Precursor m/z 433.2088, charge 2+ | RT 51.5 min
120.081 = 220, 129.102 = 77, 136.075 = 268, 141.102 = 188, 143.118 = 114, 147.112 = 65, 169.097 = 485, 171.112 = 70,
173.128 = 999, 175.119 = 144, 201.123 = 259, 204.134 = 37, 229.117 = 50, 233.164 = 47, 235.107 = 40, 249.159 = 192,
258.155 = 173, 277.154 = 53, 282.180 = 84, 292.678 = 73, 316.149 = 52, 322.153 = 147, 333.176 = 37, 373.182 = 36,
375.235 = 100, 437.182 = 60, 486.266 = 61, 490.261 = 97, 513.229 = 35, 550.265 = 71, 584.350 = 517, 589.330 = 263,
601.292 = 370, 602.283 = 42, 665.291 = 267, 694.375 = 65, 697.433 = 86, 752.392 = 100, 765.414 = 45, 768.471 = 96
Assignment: SLDIDM[Oxidation]R (almost certain)
Molecular formula: C34H60N10O14S
Monoisotopic mass: 864.4011 Da
Precursor error: +2.2 ppm
Explained intensity: 43%
Protein match: Uncharacterized protein (AXG93_2381s1380, A0A176VQ56)
Neutral mass: 864.403 Da
Fragment ions: 173.128 [a2], 175.119 [y1], 201.123 [b2], 258.155 [y2-CH4SO], 316.149 [b3], 322.153 [y2], 373.182 [y3-CH4SO], 437.182 [y3], 486.266 [y4-CH4SO], 550.265 [y4], 601.292 [y5-CH4SO], 665.291 [y5]

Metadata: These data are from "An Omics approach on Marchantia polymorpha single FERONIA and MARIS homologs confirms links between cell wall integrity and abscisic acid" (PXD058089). This one is from Marchantia polymorpha. The sample: run type: fraction series; material: thallus with rhizoids; pooled conditions: Tak-1, Tak-2, Mpfer-1, Mpmri-1; extract: strong cation exchange fractionation; fraction: SCX fraction 6. The digesting enzyme was trypsin. MS2 spectra: HCD, acquired on Q Exactive Plus.